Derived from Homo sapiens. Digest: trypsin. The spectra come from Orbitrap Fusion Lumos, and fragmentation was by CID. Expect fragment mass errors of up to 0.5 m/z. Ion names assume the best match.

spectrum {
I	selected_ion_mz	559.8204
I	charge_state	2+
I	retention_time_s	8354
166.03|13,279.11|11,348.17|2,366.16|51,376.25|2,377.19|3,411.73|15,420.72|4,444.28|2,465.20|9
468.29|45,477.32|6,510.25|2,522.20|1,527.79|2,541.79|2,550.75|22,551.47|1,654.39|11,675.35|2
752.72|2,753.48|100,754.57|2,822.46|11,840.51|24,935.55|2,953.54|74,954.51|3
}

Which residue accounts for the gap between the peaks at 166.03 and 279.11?
A difference of 113.08 is observed; it matches leucine or isoleucine (L/I), residue mass 113.08.

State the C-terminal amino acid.
Residue: methionine (M).

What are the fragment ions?
y1 +M[+15.9949] (166.03), y2 +L (279.11), y3 +S (366.16), y4 +V (465.20), b2 +[+229.1629]-VD (444.28), b4 +PL (654.39), b5 +V (753.48), b6 +S (840.51), b7 +L (953.54), y3-H2O (348.17), b6-H2O (822.46), b7-H2O (935.55), precursor-H2O(2+) (550.75), b5 13C (754.57), b7 13C (954.51)

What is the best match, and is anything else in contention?
  [+229.1629]-VDPLVSLM[+15.9949] | almost certain

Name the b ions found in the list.
b2, b4, b5, b6 and b7.

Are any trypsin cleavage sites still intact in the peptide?
There are none.

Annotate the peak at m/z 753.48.
The ion b5 gives the peak at m/z 753.48; it corresponds to the first 5 residues (VDPLV), charge 1+.